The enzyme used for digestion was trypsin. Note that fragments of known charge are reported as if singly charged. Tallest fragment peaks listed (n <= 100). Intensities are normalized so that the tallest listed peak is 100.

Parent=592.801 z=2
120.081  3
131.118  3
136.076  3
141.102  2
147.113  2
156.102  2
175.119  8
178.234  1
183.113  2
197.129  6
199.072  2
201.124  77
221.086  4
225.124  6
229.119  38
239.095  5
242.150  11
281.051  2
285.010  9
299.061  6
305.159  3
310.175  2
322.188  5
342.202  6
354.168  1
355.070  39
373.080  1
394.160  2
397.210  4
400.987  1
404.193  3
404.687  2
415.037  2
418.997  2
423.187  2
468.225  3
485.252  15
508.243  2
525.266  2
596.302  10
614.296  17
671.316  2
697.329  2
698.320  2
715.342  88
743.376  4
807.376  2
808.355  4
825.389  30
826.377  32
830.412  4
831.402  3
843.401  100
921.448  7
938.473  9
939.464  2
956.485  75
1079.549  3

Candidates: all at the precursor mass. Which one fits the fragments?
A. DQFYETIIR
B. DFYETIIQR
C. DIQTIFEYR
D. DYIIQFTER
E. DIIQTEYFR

E

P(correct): 99%
Matched peaks:
m/z 120.08: immonium F
m/z 136.08: immonium Y
m/z 175.12: y1
m/z 201.12: a2
m/z 229.12: b2
m/z 242.15: internal IQ
m/z 305.16: y2-17
m/z 322.19: y2
m/z 342.20: b3
m/z 394.16: internal TEY
m/z 468.23: y3-17
m/z 485.25: y3
m/z 614.30: y4
m/z 697.33: y5-18
m/z 698.32: y5-17
m/z 715.34: y5
m/z 825.39: y6-18
m/z 826.38: y6-17
m/z 843.40: y6
m/z 938.47: y7-18
m/z 939.46: y7-17
m/z 956.49: y7